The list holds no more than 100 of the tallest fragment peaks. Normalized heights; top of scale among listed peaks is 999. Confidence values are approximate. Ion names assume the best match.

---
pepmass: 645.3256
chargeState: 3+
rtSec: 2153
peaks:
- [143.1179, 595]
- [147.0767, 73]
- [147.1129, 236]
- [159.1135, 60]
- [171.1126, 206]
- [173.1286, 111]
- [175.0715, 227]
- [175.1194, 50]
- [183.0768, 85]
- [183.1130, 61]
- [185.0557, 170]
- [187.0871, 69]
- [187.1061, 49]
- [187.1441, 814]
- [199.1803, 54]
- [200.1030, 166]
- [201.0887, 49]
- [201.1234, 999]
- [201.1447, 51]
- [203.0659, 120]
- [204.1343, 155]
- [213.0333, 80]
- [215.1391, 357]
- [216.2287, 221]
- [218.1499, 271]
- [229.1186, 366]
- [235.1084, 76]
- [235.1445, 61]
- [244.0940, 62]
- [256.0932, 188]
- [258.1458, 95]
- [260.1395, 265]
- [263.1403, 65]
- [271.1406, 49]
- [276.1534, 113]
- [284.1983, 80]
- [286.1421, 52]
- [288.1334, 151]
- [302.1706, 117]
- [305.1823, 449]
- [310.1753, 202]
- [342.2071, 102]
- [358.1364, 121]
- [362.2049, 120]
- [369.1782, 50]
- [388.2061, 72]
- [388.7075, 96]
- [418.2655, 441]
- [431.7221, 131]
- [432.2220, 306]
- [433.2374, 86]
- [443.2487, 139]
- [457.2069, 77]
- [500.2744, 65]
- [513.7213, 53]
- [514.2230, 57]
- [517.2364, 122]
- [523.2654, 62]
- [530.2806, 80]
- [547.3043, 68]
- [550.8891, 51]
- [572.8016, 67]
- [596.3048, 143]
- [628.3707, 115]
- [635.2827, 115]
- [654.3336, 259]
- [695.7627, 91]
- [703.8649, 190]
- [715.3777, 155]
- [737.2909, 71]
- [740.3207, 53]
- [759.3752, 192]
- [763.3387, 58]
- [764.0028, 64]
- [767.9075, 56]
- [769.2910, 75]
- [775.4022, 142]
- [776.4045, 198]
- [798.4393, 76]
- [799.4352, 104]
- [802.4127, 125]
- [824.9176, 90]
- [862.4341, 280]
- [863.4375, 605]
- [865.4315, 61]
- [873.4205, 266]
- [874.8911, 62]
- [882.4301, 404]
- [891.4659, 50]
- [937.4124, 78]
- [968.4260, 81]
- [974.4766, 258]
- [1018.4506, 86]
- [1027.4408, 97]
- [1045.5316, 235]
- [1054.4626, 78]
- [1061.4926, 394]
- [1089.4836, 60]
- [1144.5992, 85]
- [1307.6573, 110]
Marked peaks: {"y1 +K": 147.11, "y2 +E": 276.15, "y6": 715.38, "y7 +S": 802.41, "y9 +TA": 974.48, "y10 +A": 1045.53, "y10++": 523.27, "y11 +V": 1144.60, "y11++": 572.80, "y12 +Y": 1307.66, "y12++": 654.33, "y13++ +V": 703.86, "y14++ +Q": 767.91, "y15++ +N": 824.92, "y16++ +D": 882.43, "b2 +AV": 171.11, "b3 +D": 286.14, "y3-H2O++": 187.09, "y14-NH3++": 759.38, "y16-H2O++": 873.42, "a2": 143.12, "a3": 258.15, "internal DNQ": 358.14, "internal VYV": 362.20, "internal VDNQ": 457.21}
Top hit: AVDNQVYVATASPARDEK
Confidence: high
Competing matches: -
PTMs: none
Elemental formula: C82H132N24O30
Monoisotopic mass: 1932.9541 Da
Species: Bos taurus
Precursor neutral mass: 1932.955 Da
Order not shown by the fragments: A1-V2, T10-A11, P13-D16

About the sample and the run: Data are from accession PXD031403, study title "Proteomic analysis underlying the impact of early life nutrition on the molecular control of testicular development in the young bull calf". In terms of species, the sample is from Bos taurus. Recorded for this sample: material: testes parenchyma. Digestion of the proteins employed trypsin. MS instrument: Q Exactive | fragmentation: HCD.